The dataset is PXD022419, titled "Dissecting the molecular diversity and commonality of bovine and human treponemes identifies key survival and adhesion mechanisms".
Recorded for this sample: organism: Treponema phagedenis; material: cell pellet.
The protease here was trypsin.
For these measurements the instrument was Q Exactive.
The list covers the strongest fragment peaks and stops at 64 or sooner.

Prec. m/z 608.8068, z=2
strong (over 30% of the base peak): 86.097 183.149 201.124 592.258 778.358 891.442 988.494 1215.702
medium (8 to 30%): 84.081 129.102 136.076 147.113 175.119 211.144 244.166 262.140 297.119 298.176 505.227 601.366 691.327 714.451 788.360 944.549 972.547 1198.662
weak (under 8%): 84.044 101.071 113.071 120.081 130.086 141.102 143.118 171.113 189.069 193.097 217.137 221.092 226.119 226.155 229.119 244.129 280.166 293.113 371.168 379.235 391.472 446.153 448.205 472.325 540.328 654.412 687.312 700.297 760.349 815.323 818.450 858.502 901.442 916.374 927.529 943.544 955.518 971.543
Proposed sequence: DIPLSVSGGEDK, 99%
Molecular formula: C51H85N13O21; Calculated monoisotopic mass: 1215.5983 Da; Cleavages seen: 9 of 11; Observed mass: 1215.599 Da; Order taken from the database: D1-I2, G9-E10
Ion assignments: 778.36: y8+, 988.49: y10+, 592.26: y6+, 86.10: L/I immonium, 201.12: a2+, 183.15: int IP-CO, 891.44: y9+, 129.10: y1-H2O+, 211.14: int IP, 84.08: K-NH3 immonium, 505.23: y5+, 691.33: y7+, 147.11: y1+, 262.14: y2+, 298.18: a3+, 244.13: y2-H2O+, 760.35: y8-H2O+, 84.04: E-H2O immonium, 130.09: y1-NH3+, 448.21: y4+, 229.12: b2+